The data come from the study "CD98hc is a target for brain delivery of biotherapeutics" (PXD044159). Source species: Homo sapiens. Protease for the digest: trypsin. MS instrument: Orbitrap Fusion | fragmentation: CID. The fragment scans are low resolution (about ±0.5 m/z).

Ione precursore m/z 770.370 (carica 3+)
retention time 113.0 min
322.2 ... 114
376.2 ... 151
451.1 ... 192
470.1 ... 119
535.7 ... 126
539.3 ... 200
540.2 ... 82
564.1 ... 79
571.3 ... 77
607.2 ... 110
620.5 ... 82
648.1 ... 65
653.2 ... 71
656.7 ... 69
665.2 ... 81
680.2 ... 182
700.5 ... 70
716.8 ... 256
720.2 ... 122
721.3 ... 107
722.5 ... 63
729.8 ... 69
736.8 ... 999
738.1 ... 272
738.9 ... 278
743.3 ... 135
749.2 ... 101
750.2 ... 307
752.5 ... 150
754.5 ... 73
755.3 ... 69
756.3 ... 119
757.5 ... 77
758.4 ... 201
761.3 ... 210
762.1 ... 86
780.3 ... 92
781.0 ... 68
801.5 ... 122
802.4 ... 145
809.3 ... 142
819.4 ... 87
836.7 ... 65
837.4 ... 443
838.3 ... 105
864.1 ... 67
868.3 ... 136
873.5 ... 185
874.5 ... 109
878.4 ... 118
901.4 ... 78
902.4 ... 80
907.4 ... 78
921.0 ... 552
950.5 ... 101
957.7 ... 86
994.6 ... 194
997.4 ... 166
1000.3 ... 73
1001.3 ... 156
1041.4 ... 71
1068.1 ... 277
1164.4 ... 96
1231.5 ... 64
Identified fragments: y2 322.2; y3 451.1; b8-H2O²⁺ 607.2; y11²⁺ 656.7; y5 665.2; b9²⁺ 680.2; b10²⁺ 736.8; b11-H2O²⁺ 756.3; y6 780.3; y7 837.4; y7 iso1 838.3; b5 868.3; b13²⁺ 873.5; b14-H2O²⁺ 921.0; y8 950.5; b15²⁺ 994.6; b6 997.4; b16²⁺ 1068.1; b8 1231.5
Sequence: [TMT6plex]-M[Oxidation]SQYLESM[Oxidation]QIGDTIEFR (prob. 99%)
Mods: a TMT 6/10/11-plex tag on the N-terminus, oxidation on M1 and oxidation on M8
Cleavages seen: 11 of 16
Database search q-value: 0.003
Residues whose order the peaks leave open: M1-L5, S7-M8